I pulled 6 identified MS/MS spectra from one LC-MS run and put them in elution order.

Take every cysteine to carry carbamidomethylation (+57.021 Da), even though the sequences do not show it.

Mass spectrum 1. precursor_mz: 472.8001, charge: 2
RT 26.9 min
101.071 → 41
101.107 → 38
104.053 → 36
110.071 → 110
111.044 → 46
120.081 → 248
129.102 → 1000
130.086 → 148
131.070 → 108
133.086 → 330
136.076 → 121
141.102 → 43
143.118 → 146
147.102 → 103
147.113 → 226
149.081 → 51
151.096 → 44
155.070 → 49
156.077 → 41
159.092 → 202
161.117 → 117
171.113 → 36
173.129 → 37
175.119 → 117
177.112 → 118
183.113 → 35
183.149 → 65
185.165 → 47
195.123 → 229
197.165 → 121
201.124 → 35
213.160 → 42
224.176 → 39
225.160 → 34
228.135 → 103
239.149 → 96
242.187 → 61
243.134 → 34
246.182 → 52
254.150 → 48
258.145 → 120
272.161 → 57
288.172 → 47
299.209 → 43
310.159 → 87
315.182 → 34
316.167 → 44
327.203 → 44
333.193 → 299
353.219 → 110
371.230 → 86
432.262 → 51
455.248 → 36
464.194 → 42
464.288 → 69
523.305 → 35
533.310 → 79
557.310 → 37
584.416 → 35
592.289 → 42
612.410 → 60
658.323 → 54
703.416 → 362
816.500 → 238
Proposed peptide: KLGITVWK
Confidence: firm, 99%
Runners-up: none
Calculated monoisotopic mass: 943.5855 Da
Cleavages seen: 7 of 7
Identified fragments:
101.071 → 41 (?)
101.107 → 38 (a1)
104.053 → 36 (?)
110.071 → 110 (?)
111.044 → 46 (?)
120.081 → 248 (?)
129.102 → 1000 (y1-H2O)
130.086 → 148 (y1-NH3)
131.070 → 108 (?)
133.086 → 330 (?)
136.076 → 121 (?)
141.102 → 43 (?)
143.118 → 146 (?)
147.102 → 103 (?)
147.113 → 226 (y1)
149.081 → 51 (?)
151.096 → 44 (?)
155.070 → 49 (?)
156.077 → 41 (?)
159.092 → 202 (imm(W))
161.117 → 117 (?)
171.113 → 36 (?)
173.129 → 37 (?)
175.119 → 117 (?)
177.112 → 118 (?)
183.113 → 35 (?)
183.149 → 65 (?)
185.165 → 47 (?)
195.123 → 229 (?)
197.165 → 121 (?)
201.124 → 35 (?)
213.160 → 42 (?)
224.176 → 39 (b2-H2O)
225.160 → 34 (b2-NH3)
228.135 → 103 (?)
239.149 → 96 (?)
242.187 → 61 (b2)
243.134 → 34 (?)
246.182 → 52 (?)
254.150 → 48 (int. GIT-H2O)
258.145 → 120 (?)
272.161 → 57 (int. GIT)
288.172 → 47 (?)
299.209 → 43 (b3)
310.159 → 87 (?)
315.182 → 34 (y2-H2O)
316.167 → 44 (y2-NH3)
327.203 → 44 (?)
333.193 → 299 (y2)
353.219 → 110 (?)
371.230 → 86 (int. GITV)
432.262 → 51 (y3)
455.248 → 36 (?)
464.194 → 42 (?)
464.288 → 69 (parent-NH3^2)
523.305 → 35 (?)
533.310 → 79 (y4)
557.310 → 37 (?)
584.416 → 35 (a6)
592.289 → 42 (?)
612.410 → 60 (b6)
658.323 → 54 (?)
703.416 → 362 (y6)
816.500 → 238 (y7)

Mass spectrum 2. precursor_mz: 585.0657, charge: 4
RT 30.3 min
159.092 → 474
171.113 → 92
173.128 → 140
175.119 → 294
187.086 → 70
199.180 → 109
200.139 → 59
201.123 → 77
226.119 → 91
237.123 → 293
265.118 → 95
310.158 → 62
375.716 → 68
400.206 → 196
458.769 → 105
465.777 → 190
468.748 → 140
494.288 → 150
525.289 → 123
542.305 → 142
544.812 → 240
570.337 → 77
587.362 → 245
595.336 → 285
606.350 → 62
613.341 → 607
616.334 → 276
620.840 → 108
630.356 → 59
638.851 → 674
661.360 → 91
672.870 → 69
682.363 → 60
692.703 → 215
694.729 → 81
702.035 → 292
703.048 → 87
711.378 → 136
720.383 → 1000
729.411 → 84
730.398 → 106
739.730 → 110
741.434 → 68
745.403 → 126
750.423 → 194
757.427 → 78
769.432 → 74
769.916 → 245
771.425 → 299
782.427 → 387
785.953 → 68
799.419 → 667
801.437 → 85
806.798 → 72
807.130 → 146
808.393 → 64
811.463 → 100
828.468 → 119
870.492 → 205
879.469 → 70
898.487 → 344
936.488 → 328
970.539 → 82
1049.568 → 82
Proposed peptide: RTVAGGAWVYSTTAAASVRSAVR
Confidence: good, 90%
Runners-up: none
Calculated monoisotopic mass: 2336.2349 Da
Cleavages seen: 10 of 22
Identified fragments:
159.092 → 474 (imm(W))
171.113 → 92 (int. VA)
173.128 → 140 (int. TV-CO)
175.119 → 294 (y1)
187.086 → 70 (?)
199.180 → 109 (?)
200.139 → 59 (?)
201.123 → 77 (int. TV)
226.119 → 91 (?)
237.123 → 293 (?)
265.118 → 95 (?)
310.158 → 62 (?)
375.716 → 68 (?)
400.206 → 196 (?)
458.769 → 105 (y9^2)
465.777 → 190 (?)
468.748 → 140 (?)
494.288 → 150 (y10^2)
525.289 → 123 (?)
542.305 → 142 (b6)
544.812 → 240 (y11^2)
570.337 → 77 (?)
587.362 → 245 (?)
595.336 → 285 (y12^2)
606.350 → 62 (?)
613.341 → 607 (b7)
616.334 → 276 (?)
620.840 → 108 (?)
630.356 → 59 (?)
638.851 → 674 (y13^2)
661.360 → 91 (?)
672.870 → 69 (?)
682.363 → 60 (?)
692.703 → 215 (?)
694.729 → 81 (?)
702.035 → 292 (?)
703.048 → 87 (?)
711.378 → 136 (y14-H2O^2)
720.383 → 1000 (y14^2)
729.411 → 84 (?)
730.398 → 106 (?)
739.730 → 110 (?)
741.434 → 68 (?)
745.403 → 126 (?)
750.423 → 194 (?)
757.427 → 78 (y7-NH3)
769.432 → 74 (?)
769.916 → 245 (y15^2)
771.425 → 299 (a8)
782.427 → 387 (?)
785.953 → 68 (?)
799.419 → 667 (b8)
801.437 → 85 (?)
806.798 → 72 (?)
807.130 → 146 (?)
808.393 → 64 (?)
811.463 → 100 (?)
828.468 → 119 (y8-NH3)
870.492 → 205 (a9)
879.469 → 70 (?)
898.487 → 344 (b9)
936.488 → 328 (?)
970.539 → 82 (y10-NH3)
1049.568 → 82 (?)

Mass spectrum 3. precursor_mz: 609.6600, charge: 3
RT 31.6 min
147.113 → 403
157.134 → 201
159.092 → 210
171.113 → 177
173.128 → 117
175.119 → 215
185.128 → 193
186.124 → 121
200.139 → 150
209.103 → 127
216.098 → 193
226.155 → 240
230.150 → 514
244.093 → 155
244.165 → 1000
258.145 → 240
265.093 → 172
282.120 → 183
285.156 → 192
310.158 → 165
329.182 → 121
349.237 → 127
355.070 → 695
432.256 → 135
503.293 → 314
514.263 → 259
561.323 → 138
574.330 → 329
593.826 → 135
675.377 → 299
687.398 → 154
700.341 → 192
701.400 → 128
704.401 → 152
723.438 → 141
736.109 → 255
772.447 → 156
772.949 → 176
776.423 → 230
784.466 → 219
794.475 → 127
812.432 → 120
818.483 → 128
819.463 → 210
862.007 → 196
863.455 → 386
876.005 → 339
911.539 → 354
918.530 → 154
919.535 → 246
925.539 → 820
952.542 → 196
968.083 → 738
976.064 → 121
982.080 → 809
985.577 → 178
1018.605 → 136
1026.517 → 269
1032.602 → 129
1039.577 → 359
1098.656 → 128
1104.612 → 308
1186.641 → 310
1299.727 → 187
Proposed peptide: NENGIIFSGTATYALKK
Confidence: good, 90%
Runners-up: none
Calculated monoisotopic mass: 1825.9574 Da
Cleavages seen: 8 of 16
Identified fragments:
147.113 → 403 (y1)
157.134 → 201 (?)
159.092 → 210 (?)
171.113 → 177 (?)
173.128 → 117 (?)
175.119 → 215 (?)
185.128 → 193 (?)
186.124 → 121 (?)
200.139 → 150 (?)
209.103 → 127 (?)
216.098 → 193 (a2)
226.155 → 240 (?)
230.150 → 514 (?)
244.093 → 155 (b2)
244.165 → 1000 (?)
258.145 → 240 (?)
265.093 → 172 (?)
282.120 → 183 (?)
285.156 → 192 (?)
310.158 → 165 (?)
329.182 → 121 (?)
349.237 → 127 (?)
355.070 → 695 (?)
432.256 → 135 (?)
503.293 → 314 (?)
514.263 → 259 (?)
561.323 → 138 (?)
574.330 → 329 (?)
593.826 → 135 (y11^2)
675.377 → 299 (?)
687.398 → 154 (?)
700.341 → 192 (?)
701.400 → 128 (?)
704.401 → 152 (?)
723.438 → 141 (y6)
736.109 → 255 (?)
772.447 → 156 (?)
772.949 → 176 (?)
776.423 → 230 (?)
784.466 → 219 (?)
794.475 → 127 (y7)
812.432 → 120 (?)
818.483 → 128 (?)
819.463 → 210 (?)
862.007 → 196 (?)
863.455 → 386 (?)
876.005 → 339 (?)
911.539 → 354 (?)
918.530 → 154 (?)
919.535 → 246 (?)
925.539 → 820 (?)
952.542 → 196 (y9)
968.083 → 738 (?)
976.064 → 121 (?)
982.080 → 809 (?)
985.577 → 178 (?)
1018.605 → 136 (?)
1026.517 → 269 (?)
1032.602 → 129 (?)
1039.577 → 359 (y10)
1098.656 → 128 (?)
1104.612 → 308 (?)
1186.641 → 310 (y11)
1299.727 → 187 (y12)

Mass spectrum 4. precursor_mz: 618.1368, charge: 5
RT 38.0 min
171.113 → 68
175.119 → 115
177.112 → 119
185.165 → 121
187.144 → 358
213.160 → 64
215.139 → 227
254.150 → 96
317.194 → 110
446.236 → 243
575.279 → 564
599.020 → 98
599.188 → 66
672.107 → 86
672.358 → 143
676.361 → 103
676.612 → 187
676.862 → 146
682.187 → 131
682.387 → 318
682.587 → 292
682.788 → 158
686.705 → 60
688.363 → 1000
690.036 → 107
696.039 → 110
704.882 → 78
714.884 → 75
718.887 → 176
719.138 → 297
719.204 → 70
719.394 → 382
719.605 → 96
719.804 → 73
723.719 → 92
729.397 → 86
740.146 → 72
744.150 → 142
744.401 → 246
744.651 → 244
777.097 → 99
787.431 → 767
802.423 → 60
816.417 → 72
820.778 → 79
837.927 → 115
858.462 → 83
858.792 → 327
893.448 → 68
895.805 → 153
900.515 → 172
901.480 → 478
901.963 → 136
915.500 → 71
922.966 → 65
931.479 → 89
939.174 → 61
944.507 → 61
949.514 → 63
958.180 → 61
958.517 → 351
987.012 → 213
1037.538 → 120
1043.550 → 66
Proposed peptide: ITGIQNMGRTVSIICRGSNKLVLEEAAR
Confidence: firm, 99%
Runners-up: none
Calculated monoisotopic mass: 3085.6489 Da
Cleavages seen: 15 of 27
Identified fragments:
171.113 → 68 (int. GI)
175.119 → 115 (y1)
177.112 → 119 (?)
185.165 → 121 (int. LV-CO)
187.144 → 358 (a2)
213.160 → 64 (int. LV)
215.139 → 227 (b2)
254.150 → 96 (b3-H2O)
317.194 → 110 (y3)
446.236 → 243 (y4)
575.279 → 564 (y5)
599.020 → 98 (?)
599.188 → 66 (?)
672.107 → 86 (?)
672.358 → 143 (?)
676.361 → 103 (?)
676.612 → 187 (?)
676.862 → 146 (?)
682.187 → 131 (?)
682.387 → 318 (?)
682.587 → 292 (?)
682.788 → 158 (?)
686.705 → 60 (?)
688.363 → 1000 (y6)
690.036 → 107 (?)
696.039 → 110 (?)
704.882 → 78 (?)
714.884 → 75 (?)
718.887 → 176 (?)
719.138 → 297 (?)
719.204 → 70 (?)
719.394 → 382 (?)
719.605 → 96 (?)
719.804 → 73 (?)
723.719 → 92 (?)
729.397 → 86 (?)
740.146 → 72 (?)
744.150 → 142 (?)
744.401 → 246 (?)
744.651 → 244 (?)
777.097 → 99 (y21^3)
787.431 → 767 (y7)
802.423 → 60 (?)
816.417 → 72 (?)
820.778 → 79 (y22^3)
837.927 → 115 (?)
858.462 → 83 (y15^2)
858.792 → 327 (y23^3)
893.448 → 68 (?)
895.805 → 153 (?)
900.515 → 172 (y8)
901.480 → 478 (y24^3)
901.963 → 136 (?)
915.500 → 71 (?)
922.966 → 65 (?)
931.479 → 89 (?)
939.174 → 61 (y25^3)
944.507 → 61 (?)
949.514 → 63 (y17-H2O^2)
958.180 → 61 (y26^3)
958.517 → 351 (y17^2)
987.012 → 213 (?)
1037.538 → 120 (?)
1043.550 → 66 (?)

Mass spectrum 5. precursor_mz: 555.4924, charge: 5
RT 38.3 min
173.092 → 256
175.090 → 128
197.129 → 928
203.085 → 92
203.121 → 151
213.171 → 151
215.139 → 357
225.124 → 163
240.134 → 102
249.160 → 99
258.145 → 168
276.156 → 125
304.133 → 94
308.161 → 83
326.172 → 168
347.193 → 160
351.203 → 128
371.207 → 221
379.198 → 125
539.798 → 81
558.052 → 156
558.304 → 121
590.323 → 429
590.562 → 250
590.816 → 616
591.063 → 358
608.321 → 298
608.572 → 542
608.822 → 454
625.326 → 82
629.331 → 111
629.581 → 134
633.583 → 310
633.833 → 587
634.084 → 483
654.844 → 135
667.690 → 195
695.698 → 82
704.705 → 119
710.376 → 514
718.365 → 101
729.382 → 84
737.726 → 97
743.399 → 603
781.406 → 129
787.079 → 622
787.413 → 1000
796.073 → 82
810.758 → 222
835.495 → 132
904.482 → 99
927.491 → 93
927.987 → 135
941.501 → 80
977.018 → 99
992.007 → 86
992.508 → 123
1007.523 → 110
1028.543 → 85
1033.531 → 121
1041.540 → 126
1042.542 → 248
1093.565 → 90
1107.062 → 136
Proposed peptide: ELTAMVQKRFNFETGRIELYAEK
Confidence: good, 90%
Runners-up: none
Calculated monoisotopic mass: 2772.4269 Da
Cleavages seen: 10 of 22
Identified fragments:
173.092 → 256 (?)
175.090 → 128 (?)
197.129 → 928 (?)
203.085 → 92 (?)
203.121 → 151 (?)
213.171 → 151 (?)
215.139 → 357 (a2)
225.124 → 163 (b2-H2O)
240.134 → 102 (?)
249.160 → 99 (?)
258.145 → 168 (y2-H2O)
276.156 → 125 (y2)
304.133 → 94 (int. TAM)
308.161 → 83 (?)
326.172 → 168 (b3-H2O)
347.193 → 160 (y3)
351.203 → 128 (?)
371.207 → 221 (?)
379.198 → 125 (?)
539.798 → 81 (y9^2)
558.052 → 156 (?)
558.304 → 121 (?)
590.323 → 429 (y10^2)
590.562 → 250 (?)
590.816 → 616 (?)
591.063 → 358 (?)
608.321 → 298 (?)
608.572 → 542 (?)
608.822 → 454 (?)
625.326 → 82 (?)
629.331 → 111 (?)
629.581 → 134 (?)
633.583 → 310 (?)
633.833 → 587 (?)
634.084 → 483 (?)
654.844 → 135 (y11^2)
667.690 → 195 (y16^3)
695.698 → 82 (?)
704.705 → 119 (?)
710.376 → 514 (y17^3)
718.365 → 101 (?)
729.382 → 84 (?)
737.726 → 97 (?)
743.399 → 603 (y18^3)
781.406 → 129 (?)
787.079 → 622 (y19^3)
787.413 → 1000 (y19^3 M+1)
796.073 → 82 (?)
810.758 → 222 (y20^3)
835.495 → 132 (?)
904.482 → 99 (?)
927.491 → 93 (?)
927.987 → 135 (y15-H2O^2)
941.501 → 80 (?)
977.018 → 99 (?)
992.007 → 86 (?)
992.508 → 123 (?)
1007.523 → 110 (?)
1028.543 → 85 (?)
1033.531 → 121 (?)
1041.540 → 126 (?)
1042.542 → 248 (?)
1093.565 → 90 (?)
1107.062 → 136 (?)

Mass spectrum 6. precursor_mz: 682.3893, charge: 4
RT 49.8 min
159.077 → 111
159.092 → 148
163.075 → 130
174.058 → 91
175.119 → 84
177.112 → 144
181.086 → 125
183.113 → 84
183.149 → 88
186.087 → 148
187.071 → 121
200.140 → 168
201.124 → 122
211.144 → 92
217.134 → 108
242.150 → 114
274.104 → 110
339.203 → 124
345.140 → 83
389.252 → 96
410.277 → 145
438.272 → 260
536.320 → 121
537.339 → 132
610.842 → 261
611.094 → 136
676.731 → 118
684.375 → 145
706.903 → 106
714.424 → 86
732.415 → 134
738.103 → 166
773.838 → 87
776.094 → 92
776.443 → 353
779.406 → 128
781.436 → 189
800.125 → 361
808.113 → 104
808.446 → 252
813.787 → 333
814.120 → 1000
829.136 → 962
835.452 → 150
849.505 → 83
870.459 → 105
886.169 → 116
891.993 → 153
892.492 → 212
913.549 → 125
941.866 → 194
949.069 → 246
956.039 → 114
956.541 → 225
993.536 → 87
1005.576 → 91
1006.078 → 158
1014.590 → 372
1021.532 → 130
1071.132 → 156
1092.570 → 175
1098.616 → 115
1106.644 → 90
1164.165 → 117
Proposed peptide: AGISADALMAKISIQNRRTLDLIGAK
Confidence: good, 90%
Runners-up: none
Calculated monoisotopic mass: 2725.5273 Da
Cleavages seen: 9 of 25
Identified fragments:
159.077 → 111 (?)
159.092 → 148 (?)
163.075 → 130 (?)
174.058 → 91 (?)
175.119 → 84 (?)
177.112 → 144 (?)
181.086 → 125 (?)
183.113 → 84 (?)
183.149 → 88 (?)
186.087 → 148 (?)
187.071 → 121 (?)
200.140 → 168 (y2-H2O)
201.124 → 122 (y2-NH3)
211.144 → 92 (?)
217.134 → 108 (?)
242.150 → 114 (b3)
274.104 → 110 (int. SAD)
339.203 → 124 (?)
345.140 → 83 (int. SADA)
389.252 → 96 (?)
410.277 → 145 (?)
438.272 → 260 (?)
536.320 → 121 (?)
537.339 → 132 (?)
610.842 → 261 (?)
611.094 → 136 (?)
676.731 → 118 (y18^3)
684.375 → 145 (?)
706.903 → 106 (?)
714.424 → 86 (y19^3)
732.415 → 134 (?)
738.103 → 166 (y20^3)
773.838 → 87 (?)
776.094 → 92 (?)
776.443 → 353 (y21^3)
779.406 → 128 (?)
781.436 → 189 (?)
800.125 → 361 (y22^3)
808.113 → 104 (?)
808.446 → 252 (?)
813.787 → 333 (?)
814.120 → 1000 (?)
829.136 → 962 (y23^3)
835.452 → 150 (?)
849.505 → 83 (y15^2)
870.459 → 105 (?)
886.169 → 116 (?)
891.993 → 153 (?)
892.492 → 212 (?)
913.549 → 125 (y16^2)
941.866 → 194 (?)
949.069 → 246 (y17^2)
956.039 → 114 (?)
956.541 → 225 (?)
993.536 → 87 (?)
1005.576 → 91 (y18-H2O^2)
1006.078 → 158 (y18-NH3^2)
1014.590 → 372 (y18^2)
1021.532 → 130 (?)
1071.132 → 156 (y19^2)
1092.570 → 175 (?)
1098.616 → 115 (?)
1106.644 → 90 (y20^2)
1164.165 → 117 (y21^2)

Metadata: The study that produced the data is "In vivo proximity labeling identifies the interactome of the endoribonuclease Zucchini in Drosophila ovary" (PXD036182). Sample organism: Drosophila melanogaster. Sample conditions: material: ovary; genotype: transgenic Zucchini-TurboID; treatment: bait: Zucchini-TurboID; extract: streptavidin-enriched biotinylated peptides. The proteins underwent trypsin digestion. Instrument and fragmentation method: Orbitrap Eclipse, HCD.